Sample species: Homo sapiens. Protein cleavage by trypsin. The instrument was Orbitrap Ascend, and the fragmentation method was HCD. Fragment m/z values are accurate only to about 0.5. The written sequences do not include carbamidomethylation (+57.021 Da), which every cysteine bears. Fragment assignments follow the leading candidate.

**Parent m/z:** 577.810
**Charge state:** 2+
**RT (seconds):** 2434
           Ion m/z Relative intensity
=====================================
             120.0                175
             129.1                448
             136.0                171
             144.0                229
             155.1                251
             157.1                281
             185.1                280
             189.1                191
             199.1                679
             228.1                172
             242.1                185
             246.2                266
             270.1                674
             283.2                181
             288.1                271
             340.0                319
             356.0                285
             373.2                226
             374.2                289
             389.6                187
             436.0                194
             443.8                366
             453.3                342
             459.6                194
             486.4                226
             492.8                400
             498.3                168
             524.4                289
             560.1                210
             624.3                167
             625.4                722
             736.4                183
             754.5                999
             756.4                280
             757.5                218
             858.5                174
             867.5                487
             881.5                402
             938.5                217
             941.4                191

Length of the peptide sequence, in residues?
11 residues.

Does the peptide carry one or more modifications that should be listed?
Yes. What should be reported: a heavy SILAC label on K11.

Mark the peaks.
155.1: y1 +K[Label:13C(6)15N(2)]; 340.0: y3 +NA; 453.3: y4 +L; 524.4: y5 +A; 625.4: y6 +T; 754.5: y7 +E; 867.5: y8 +L; 938.5: y9 +A; 288.1: b3 +DTA; 736.4: y7-H2O; 199.1: b2-H2O; 270.1: b3-H2O; 189.1: a2; 373.2: a4

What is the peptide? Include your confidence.
DTALETALNAK[Label:13C(6)15N(2)] 99%

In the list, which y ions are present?
y1, y3, y4, y5, y6, y7, y8 and y9.